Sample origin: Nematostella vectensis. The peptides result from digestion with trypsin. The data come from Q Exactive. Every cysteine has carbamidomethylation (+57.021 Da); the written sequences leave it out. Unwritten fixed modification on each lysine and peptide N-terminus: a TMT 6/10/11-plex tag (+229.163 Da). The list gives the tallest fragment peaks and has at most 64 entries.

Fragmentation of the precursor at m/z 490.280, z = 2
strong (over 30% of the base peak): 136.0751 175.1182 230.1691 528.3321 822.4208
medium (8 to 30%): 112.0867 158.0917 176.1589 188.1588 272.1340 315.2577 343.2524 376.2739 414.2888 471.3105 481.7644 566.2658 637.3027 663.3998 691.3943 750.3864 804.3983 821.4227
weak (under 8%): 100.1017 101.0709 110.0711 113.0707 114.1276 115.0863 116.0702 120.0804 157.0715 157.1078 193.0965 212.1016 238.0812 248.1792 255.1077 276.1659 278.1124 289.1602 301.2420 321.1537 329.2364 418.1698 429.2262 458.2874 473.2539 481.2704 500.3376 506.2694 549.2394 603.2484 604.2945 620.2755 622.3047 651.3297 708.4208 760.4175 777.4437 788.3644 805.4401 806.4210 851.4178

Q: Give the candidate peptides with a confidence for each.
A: LAGGYNR [0.99]

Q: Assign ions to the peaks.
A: immonium R-NH3 112.0867 | immonium Y 136.0751 | y1-H2O 157.1078 | y1-NH3 158.0917 | y1 175.1182 | cleaved tag 230.1691 | y2-NH3 272.1340 | int. YN 278.1124 | y2 289.1602 | a1 315.2577 | b1 343.2524 | b2 414.2888 | b3 471.3105 | parent-H2O²⁺ 481.2704 | parent-NH3²⁺ 481.7644 | a4 500.3376 | b4 528.3321 | y5-NH3 549.2394 | y5 566.2658 | y6-NH3 620.2755 | y6 637.3027 | a5 663.3998 | b5 691.3943 | a6 777.4437 | b6 805.4401

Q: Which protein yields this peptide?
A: SRCR domain-containing protein (NEMVEDRAFT_v1g230058, A7SEY1), residues 208 to 214.

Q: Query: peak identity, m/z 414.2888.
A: At m/z 414.2888 the ion is b2, which denotes the first 2 residues (LA), charge 1+.